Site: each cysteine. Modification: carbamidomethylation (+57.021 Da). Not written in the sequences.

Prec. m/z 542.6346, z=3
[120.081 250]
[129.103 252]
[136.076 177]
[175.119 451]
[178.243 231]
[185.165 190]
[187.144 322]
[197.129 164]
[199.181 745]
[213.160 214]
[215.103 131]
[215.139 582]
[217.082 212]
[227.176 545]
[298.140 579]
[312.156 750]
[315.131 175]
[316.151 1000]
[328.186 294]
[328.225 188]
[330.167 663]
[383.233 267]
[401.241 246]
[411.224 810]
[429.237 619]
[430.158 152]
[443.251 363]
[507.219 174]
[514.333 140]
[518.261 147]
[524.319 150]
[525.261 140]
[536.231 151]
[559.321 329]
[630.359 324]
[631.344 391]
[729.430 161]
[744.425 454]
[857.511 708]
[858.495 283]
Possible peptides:
1. EAQVAVAVEVAGDVIR [probable, 90%]
Error: +2.2 ppm
Share of listed intensity explained: 9%
Neutral mass: 1624.882 Da
Peak annotations:
[120.081 250] none
[129.103 252] none
[136.076 177] none
[175.119 451] y1
[178.243 231] none
[185.165 190] none
[187.144 322] none
[197.129 164] none
[199.181 745] none
[213.160 214] none
[215.103 131] none
[215.139 582] none
[217.082 212] none
[227.176 545] none
[298.140 579] none
[312.156 750] none
[315.131 175] none
[316.151 1000] none
[328.186 294] none
[328.225 188] none
[330.167 663] none
[383.233 267] none
[401.241 246] none
[411.224 810] none
[429.237 619] none
[430.158 152] none
[443.251 363] none
[507.219 174] none
[514.333 140] none
[518.261 147] none
[524.319 150] none
[525.261 140] none
[536.231 151] none
[559.321 329] y5
[630.359 324] y6
[631.344 391] none
[729.430 161] y7
[744.425 454] none
[857.511 708] none
[858.495 283] none
Likely also present: LIILLDLDR (2+), giving b2 at 227.176, y4 at 518.261, y5 at 631.344, y6 at 744.425, y7 at 857.511

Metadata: Sample source (organism): Moorella thermoacetica ATCC 39073. Sample conditions: strain: ATCC 39073. Digested with trypsin. The peptide ions were fragmented by HCD; the mass spectrometer was Orbitrap Fusion Lumos.